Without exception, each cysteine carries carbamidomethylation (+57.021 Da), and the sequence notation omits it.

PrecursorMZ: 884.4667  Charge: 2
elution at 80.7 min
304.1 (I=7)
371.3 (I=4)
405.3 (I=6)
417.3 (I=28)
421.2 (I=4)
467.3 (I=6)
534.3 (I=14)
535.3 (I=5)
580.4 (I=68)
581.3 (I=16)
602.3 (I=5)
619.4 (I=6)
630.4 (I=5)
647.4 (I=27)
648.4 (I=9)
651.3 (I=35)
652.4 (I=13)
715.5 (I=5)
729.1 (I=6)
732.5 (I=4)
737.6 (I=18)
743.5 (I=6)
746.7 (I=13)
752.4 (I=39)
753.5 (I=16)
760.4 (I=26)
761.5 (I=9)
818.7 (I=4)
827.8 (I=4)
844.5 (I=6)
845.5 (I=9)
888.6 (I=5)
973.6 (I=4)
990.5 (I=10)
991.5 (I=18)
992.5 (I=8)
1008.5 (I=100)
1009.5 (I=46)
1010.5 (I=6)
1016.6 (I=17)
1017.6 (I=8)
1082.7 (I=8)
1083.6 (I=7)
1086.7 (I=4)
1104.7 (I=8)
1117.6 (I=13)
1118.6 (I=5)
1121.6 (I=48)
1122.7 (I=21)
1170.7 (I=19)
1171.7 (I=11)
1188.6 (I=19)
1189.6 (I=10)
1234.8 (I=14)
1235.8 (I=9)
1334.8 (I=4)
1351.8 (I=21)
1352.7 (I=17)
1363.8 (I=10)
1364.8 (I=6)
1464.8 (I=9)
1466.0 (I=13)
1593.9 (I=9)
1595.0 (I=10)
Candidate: IYQELIQQTAYLER (confidence 99%)
Molecular formula: C80H126N20O25 | Calculated monoisotopic mass: 1766.9203 Da | Mass error: -0.8 ppm | Bond coverage: 12 of 13 | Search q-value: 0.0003 | Observed mass: 1766.919 Da
Annotated peaks: y2 = 304.1; b3 = 405.3; y3 = 417.3; b4 = 534.3; b4 iso1 = 535.3; y4 = 580.4; y4 iso1 = 581.3; a5 = 619.4; b5-NH3 = 630.4; b5 = 647.4; b5 iso1 = 648.4; y5 = 651.3; y5 iso1 = 652.4; a6 = 732.5; y12-H2O^2 = 737.6; b6-NH3 = 743.5; y12^2 = 746.7; y6 = 752.4; y6 iso1 = 753.5; b6 = 760.4; b6 iso1 = 761.5; b7 = 888.6; y8-H2O = 990.5; y8-NH3 = 991.5; y8-NH3 iso1 = 992.5; y8 = 1008.5; y8 iso1 = 1009.5; b8 = 1016.6; b8 iso1 = 1017.6; y9-NH3 = 1104.7; b9 = 1117.6; b9 iso1 = 1118.6; y9 = 1121.6; y9 iso1 = 1122.7; b10-H2O = 1170.7; b10-H2O iso1 = 1171.7; b10 = 1188.6; b10 iso1 = 1189.6; y10 = 1234.8; y10 iso1 = 1235.8; b11-NH3 = 1334.8; b11 = 1351.8; b11 iso1 = 1352.7; y11 = 1363.8; y11 iso1 = 1364.8; b12 = 1464.8; b13 = 1593.9; b13 iso1 = 1595.0

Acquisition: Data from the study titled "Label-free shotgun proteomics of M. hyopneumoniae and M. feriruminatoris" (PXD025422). The study covers Mesomycoplasma hyopneumoniae 232 and Mycoplasma feriruminatoris. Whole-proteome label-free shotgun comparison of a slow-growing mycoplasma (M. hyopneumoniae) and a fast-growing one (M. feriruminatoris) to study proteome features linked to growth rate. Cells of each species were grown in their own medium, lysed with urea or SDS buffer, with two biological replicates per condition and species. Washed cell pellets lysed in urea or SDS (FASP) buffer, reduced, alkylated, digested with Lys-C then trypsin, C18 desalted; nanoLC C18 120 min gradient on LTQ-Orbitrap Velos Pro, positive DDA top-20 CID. Proteolysis: trypsin. Instrument: LTQ Orbitrap Velos; fragmentation: CID. The fragment scans are low resolution (about ±0.5 m/z).